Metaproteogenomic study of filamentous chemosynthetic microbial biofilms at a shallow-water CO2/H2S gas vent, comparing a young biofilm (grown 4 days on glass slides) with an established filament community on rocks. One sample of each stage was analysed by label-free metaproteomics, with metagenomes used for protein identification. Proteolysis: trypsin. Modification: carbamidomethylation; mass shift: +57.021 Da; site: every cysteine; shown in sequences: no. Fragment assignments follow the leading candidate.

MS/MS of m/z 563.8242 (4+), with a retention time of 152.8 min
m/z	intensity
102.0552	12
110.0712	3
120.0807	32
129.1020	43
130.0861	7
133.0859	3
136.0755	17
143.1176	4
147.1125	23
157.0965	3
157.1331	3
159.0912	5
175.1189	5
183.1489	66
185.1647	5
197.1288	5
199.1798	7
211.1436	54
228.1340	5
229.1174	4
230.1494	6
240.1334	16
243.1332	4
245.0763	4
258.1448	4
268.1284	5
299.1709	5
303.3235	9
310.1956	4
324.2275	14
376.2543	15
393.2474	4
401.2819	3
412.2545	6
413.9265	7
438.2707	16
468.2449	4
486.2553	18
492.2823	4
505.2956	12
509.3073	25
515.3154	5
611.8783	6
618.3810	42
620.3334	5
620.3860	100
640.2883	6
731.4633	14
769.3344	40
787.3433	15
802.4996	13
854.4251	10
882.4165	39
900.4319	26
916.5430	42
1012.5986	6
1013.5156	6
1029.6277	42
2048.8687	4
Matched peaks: 147.1125: y(1) +K; 376.2543: y(3) +TK; 505.2956: y(4) +E; 618.3810: y(5) +L; 731.4633: y(6) +I; 802.4996: y(7) +A; 916.5430: y(8) +N; 1029.6277: y(9) +L; 515.3154: y(9)(2+); 620.3860: y(11)(2+) +PL; 413.9265: y(11)(3+); 787.3433: b(7); 900.4319: b(8) +L; 1013.5156: b(9) +I; 129.1020: y(1)-H2O; 130.0861: y(1)-NH3; 1012.5986: y(9)-NH3; 611.8783: y(11)-NH3(2+); 268.1284: b(3)-H2O; 640.2883: b(6)-H2O; 769.3344: b(7)-H2O; 882.4165: b(8)-H2O; 102.0552: a(1); 258.1448: a(3); 157.0965: GV internal; 183.1489: IP-CO internal; 211.1436: IP internal; 228.1340: LN internal; 229.1174: VE internal; 230.1494: TK internal; 243.1332: EL internal; 245.0763: DE internal; 299.1709: LNA internal; 324.2275: LIP internal; 412.2545: LLNA internal; 438.2707: PLLN internal; 486.2553: KDEL internal; 509.3073: PLLNA internal
Assignment: EGVEKDELIPLLNAILETKK
Confidence: 0.99
Modifications: none; Chemical formula: C101H174N24O33; Theoretical neutral mass: 2251.2675 Da; Precursor mass error: +0.1 ppm; Bonds covered: 11 of 19; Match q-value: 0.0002